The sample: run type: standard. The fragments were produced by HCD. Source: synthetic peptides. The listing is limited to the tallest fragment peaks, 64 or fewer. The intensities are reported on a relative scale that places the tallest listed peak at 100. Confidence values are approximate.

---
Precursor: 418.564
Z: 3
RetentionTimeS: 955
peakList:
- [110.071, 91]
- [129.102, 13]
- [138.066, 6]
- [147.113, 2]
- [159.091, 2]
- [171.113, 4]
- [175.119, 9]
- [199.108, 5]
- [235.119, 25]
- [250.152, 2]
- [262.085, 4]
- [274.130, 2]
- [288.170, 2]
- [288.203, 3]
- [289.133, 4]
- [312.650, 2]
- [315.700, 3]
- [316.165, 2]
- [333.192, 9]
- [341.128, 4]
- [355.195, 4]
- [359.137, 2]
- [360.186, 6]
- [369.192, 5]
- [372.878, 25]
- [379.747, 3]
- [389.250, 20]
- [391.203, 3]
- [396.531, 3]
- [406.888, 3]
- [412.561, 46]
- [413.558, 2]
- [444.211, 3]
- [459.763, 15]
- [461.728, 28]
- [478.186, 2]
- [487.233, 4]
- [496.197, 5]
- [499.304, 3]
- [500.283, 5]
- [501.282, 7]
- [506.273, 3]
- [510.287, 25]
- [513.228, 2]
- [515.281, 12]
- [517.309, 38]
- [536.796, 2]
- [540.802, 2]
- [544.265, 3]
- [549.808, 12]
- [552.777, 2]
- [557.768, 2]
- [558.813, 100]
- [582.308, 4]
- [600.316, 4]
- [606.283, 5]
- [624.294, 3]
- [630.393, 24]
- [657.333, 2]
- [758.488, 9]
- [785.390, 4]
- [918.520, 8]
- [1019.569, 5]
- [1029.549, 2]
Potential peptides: {"HPTC[Carbamidomethyl]KLQTLR": "99%"}
Modified residues: carbamidomethylation on C4
Molecular formula: C53H92N18O15S
Explained intensity: 81%
Bonds covered: 9 of 9
Neutral mass: 1252.670 Da
Residues the ladder does not order: none
Peaks accounted for: 558.813 -> y9^2 | 110.071 -> imm H | 412.561 -> precursor-H2O^3 | 517.309 -> y4 | 510.287 -> y8^2 | 372.878 -> y9^3 | 235.119 -> b2 | 630.393 -> y5 | 389.250 -> y3 | 459.763 -> y7^2 | 549.808 -> y9-H2O^2 | 758.488 -> y6 | 175.119 -> y1 | 918.520 -> y7 | 501.282 -> y8-H2O^2 | 360.186 -> b6-H2O^2 | 369.192 -> b6^2 | 1019.569 -> y8 | 500.283 -> y4-NH3 | 606.283 -> b5-H2O | 496.197 -> b4 | 199.108 -> internal PT | 171.113 -> internal PT-CO | 289.133 -> internal C[Carbamidomethyl]K | 341.128 -> internal PTC[Carbamidomethyl]-H2O | 487.233 -> internal PTC[Carbamidomethyl]K | 600.316 -> internal PTC[Carbamidomethyl]KL | 262.085 -> internal TC[Carbamidomethyl] | 288.203 -> y2 | 624.294 -> b5 | 315.700 -> y5^2 | 499.304 -> y4-H2O | 379.747 -> y6^2 | 359.137 -> internal PTC[Carbamidomethyl] | 312.650 -> b5^2 | 250.152 -> y4-H2O^2 | 478.186 -> b4-H2O